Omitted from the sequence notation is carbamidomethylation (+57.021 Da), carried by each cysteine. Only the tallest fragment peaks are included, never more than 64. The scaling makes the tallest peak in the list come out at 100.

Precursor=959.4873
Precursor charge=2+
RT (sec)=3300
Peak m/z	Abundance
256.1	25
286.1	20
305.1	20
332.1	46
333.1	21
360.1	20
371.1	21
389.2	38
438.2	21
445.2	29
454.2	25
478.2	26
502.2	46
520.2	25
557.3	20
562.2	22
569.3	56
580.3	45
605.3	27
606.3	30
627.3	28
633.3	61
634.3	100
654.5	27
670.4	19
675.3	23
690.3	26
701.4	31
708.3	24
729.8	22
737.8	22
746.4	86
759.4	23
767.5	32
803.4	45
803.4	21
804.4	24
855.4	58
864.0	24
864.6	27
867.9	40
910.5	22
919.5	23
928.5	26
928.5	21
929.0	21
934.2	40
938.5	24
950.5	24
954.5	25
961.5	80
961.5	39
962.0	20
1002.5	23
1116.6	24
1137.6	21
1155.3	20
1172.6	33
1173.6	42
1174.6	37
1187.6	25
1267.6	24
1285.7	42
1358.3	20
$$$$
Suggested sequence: LAM[Oxidation]LGMLGLFM[Oxidation]QGFATGK
Estimated probability: 0.99
Formula: C86H140N20O23S3 | Precursor error: +2.0 ppm | Matched intensity: 36% | Bonds covered: 12 of 17 | Protein: Chloroplast light-harvesting complex II protein Lhcbm3 (A4QPH9) | Neutral mass: 1916.960 Da
Marked peaks:
305.1: y3+ +TGK
580.3: y6+ +GFA
708.3: y7+ +Q
855.4: y8+ +M[Oxidation]
1002.5: y9+ +F
1172.6: y11+ +GL
1285.7: y12+ +L
867.9: y16++
332.1: b3+ +LAM[Oxidation]
445.2: b4+ +L
502.2: b5+ +G
633.3: b6+ +M
746.4: b7+ +L
803.4: b8+ +G
562.2: y6-H2O+
690.3: y7-H2O+
1267.6: y12-H2O+
605.3: a6+
950.5: precursor-H2O++

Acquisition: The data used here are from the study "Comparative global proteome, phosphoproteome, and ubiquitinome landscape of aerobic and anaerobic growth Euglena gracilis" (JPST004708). Sample origin: Euglena gracilis. Recorded for this sample: strain: NIES-48; material: cells; treatment: aerobic; medium: nitrogen-free modified Cramer-Myers medium pH 3.5; extract: K-epsilon-GG ubiquitin remnant peptide enrichment; method: timsTOF HT, 60 min gradient, DDA. Digest: trypsin. Fragment m/z values are accurate only to about 0.5.